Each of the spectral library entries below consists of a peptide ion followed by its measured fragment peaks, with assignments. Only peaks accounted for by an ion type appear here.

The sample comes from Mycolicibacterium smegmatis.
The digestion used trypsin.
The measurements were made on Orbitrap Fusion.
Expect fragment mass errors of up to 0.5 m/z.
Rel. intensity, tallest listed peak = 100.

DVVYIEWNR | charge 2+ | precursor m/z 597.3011
135.99 22 imm(Y)
158.10 10 y1-NH3
158.99 23 imm(W)
175.09 47 y1
187.16 100 a2
215.11 67 b2
314.14 29 b3
359.18 15 y5++
441.19 8 y6++
475.18 31 y3
476.27 11 y3 M+1
604.31 47 y4
605.34 23 y4 M+1
717.40 67 y5
718.37 15 y5 M+1
880.47 54 y6
979.47 31 y7
980.43 11 y7 M+1
Match confidence: 99%

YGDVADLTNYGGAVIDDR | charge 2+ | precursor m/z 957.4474
175.10 100 y1
290.19 93 y2
336.09 97 b3
405.29 27 y3
407.19 26 a4
506.43 27 b5
518.20 36 y4
621.20 28 b6
802.43 70 y8
965.47 28 y9
1079.57 46 y10
1180.58 58 y11
Match confidence: 99%

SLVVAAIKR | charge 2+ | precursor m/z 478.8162
157.11 3 y1-H2O
158.12 3 y1-NH3
173.14 100 a2
175.14 32 y1
201.18 81 b2
279.84 10 y5++
286.19 5 y2-NH3
300.20 30 b3
303.21 6 y2
329.32 12 y6++
378.93 10 y7++
416.33 8 y3
487.34 24 y4
488.33 4 y4 M+1
558.43 82 y5
559.43 17 y5 M+1
640.50 5 y6-NH3
657.43 94 y6
658.46 23 y6 M+1
739.52 4 y7-NH3
756.59 62 y7
757.49 15 y7 M+1
Match confidence: 99%

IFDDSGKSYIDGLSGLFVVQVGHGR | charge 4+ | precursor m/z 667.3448
120.21 48 imm(F)
136.11 38 imm(Y)
175.15 24 y1
185.25 19 y3++
232.29 21 y2
233.21 100 a2
261.09 32 b2
327.20 18 y6++
426.30 75 y4
427.19 26 y4 M+1
525.37 60 y5
526.38 20 y5 M+1
585.02 24 y11++
636.39 25 y6-NH3
653.33 76 y6
654.42 34 y6 M+1
713.59 16 y14++
752.42 93 y7
851.65 70 y8
998.55 54 y9
999.58 42 y9 M+1
1168.60 15 y11
1255.79 17 y12
Match confidence: 99%

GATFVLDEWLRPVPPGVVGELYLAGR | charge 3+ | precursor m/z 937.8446
120.24 10 imm(F)
159.12 10 imm(W)
175.16 10 y1
212.17 23 b3-H2O
230.16 18 b3
286.20 7 y3-NH3
303.22 8 y3
349.15 7 a4
359.19 23 b4-H2O
377.20 10 b4
416.34 10 y4
448.28 8 a5
458.24 8 b5-H2O
476.31 7 b5
579.39 8 y5
616.16 19 y12++
664.39 52 y13++
692.56 9 y6
840.77 26 y16++
878.54 23 y8
879.53 12 y8 M+1
897.23 19 y17++
977.56 19 y9
978.57 9 y9 M+1
990.41 24 y18++
1054.91 37 y19++
1112.45 55 y20++
1133.69 8 y11
1169.04 100 y21++
1218.54 44 y22++
1230.68 21 y12
1231.70 19 y12 M+1
1292.11 12 y23++
1327.79 20 y13
1328.81 18 y13 M+1
Match confidence: 99%

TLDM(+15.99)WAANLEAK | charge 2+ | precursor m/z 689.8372
129.18 13 y1-H2O
130.10 15 y1-NH3
147.18 12 y1
159.01 8 imm(W)
187.13 100 a2
200.12 12 y2-H2O
215.07 18 b2
218.15 20 y2
329.15 8 y3-H2O
330.24 23 b3
347.25 16 y3
460.32 17 y4
477.17 5 b4
574.46 13 y5
645.30 30 b5-H2O
646.46 14 b5-H2O M+1
716.42 40 y7
717.54 15 y7 M+1
902.59 36 y8
903.56 6 y8 M+1
1164.60 13 y10
1165.60 8 y10 M+1
Match confidence: 99%